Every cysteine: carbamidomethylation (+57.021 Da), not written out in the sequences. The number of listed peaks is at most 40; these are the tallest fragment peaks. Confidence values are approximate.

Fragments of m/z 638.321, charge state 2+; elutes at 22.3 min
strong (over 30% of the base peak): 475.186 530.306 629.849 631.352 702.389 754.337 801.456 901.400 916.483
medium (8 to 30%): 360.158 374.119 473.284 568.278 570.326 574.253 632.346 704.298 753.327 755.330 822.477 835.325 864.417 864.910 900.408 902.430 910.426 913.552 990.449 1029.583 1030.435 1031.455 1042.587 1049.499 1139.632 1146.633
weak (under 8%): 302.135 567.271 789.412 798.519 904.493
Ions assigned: 473.284 (y4), 530.306 (y5 +G), 631.352 (y6 +T), 702.389 (y7 +A), 801.456 (y8 +V), 916.483 (y9 +D), 360.158 (b3 +DMI), 475.186 (b4 +D), 574.253 (b5 +V)
Suggested sequence: DMIDVATGGQLR
How sure: 99%
Next best: none found
Mods: none
Formula: C52H90N16O19S
Bonds covered: 6 of 11
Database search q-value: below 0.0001
Neutral mass: 1274.627 Da

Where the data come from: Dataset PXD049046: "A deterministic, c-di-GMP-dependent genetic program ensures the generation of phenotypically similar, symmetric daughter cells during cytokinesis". Organism of origin: Myxococcus xanthus. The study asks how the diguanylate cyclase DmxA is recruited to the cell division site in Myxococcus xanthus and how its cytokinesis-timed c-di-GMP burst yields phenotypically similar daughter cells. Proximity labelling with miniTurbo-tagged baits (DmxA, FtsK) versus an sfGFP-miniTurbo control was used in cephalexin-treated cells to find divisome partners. Sample conditions: material: cells; treatment: biotin 100 µM and cephalexin 35 µg/ml; time: 4 h; medium: 1% CTT liquid medium; extract: streptavidin enrichment of biotinylated proteins, on-bead tryptic digest. The proteins underwent trypsin digestion. Mass spectrometer Orbitrap Exploris 480, fragmentation HCD.